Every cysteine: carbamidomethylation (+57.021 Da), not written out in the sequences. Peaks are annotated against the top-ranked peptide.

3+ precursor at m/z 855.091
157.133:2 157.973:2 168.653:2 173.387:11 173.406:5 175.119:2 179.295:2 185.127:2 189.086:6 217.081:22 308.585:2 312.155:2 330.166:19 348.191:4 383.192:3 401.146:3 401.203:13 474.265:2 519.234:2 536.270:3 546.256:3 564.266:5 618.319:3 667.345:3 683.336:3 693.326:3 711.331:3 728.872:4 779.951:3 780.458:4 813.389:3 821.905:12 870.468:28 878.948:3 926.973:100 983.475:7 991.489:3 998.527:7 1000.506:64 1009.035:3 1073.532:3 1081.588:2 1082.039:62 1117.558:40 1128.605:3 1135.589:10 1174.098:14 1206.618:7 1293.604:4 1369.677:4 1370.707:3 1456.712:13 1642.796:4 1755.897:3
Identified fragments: 175.12: y(1) | 474.27: y(4) | 870.47: y(8) | 998.53: y(9) | 1135.59: y(10) | 1206.62: y(11) | 1369.68: y(12) | 1456.71: y(13) | 728.87: y(13)²⁺ | 1642.80: y(14) | 821.91: y(14)²⁺ | 1755.90: y(15) | 926.97: y(16)²⁺ | 1000.51: y(17)²⁺ | 1082.04: y(18)²⁺ | 1117.56: y(19)²⁺ | 1174.10: y(20)²⁺ | 217.08: b(2) | 330.17: b(3) | 401.20: b(4) | 564.27: b(5) | 711.33: b(6) | 813.39: y(14)-NH3²⁺ | 991.49: y(17)-H2O²⁺ | 1073.53: y(18)-NH3²⁺ | 312.16: b(3)-H2O | 383.19: b(4)-H2O | 546.26: b(5)-H2O | 693.33: b(6)-H2O | 189.09: a(2) | 536.27: a(5) | 683.34: a(6) | 157.13: int(LA-CO) | 185.13: int(LA) | 348.19: int(LAY)
Top hit: SELAYFPLWSYAHQPAVELADR - 0.99
Molecular formula: C120H171N29O34 | Bond coverage: 15 of 21 | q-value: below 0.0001 | From protein: L-lysine--8-amino-7-oxononanoate transaminase (bioK1, A0A0D8FYE0) | Protein positions: 76-97 | Taxon: Ferrimicrobium acidiphilum | Precursor neutral mass: 2562.251 Da | Termini: one end was not made by the enzyme

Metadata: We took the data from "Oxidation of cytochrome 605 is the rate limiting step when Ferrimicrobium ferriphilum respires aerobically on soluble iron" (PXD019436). The material is from Ferrimicrobium acidiphilum DSM 19497. Recorded for this sample: run type: fraction series; strain: DSM 19497; material: cells; fraction: basic reverse phase fraction 03. Peptides were produced with trypsin as the protease. MS instrument: Orbitrap Fusion | fragmentation: HCD.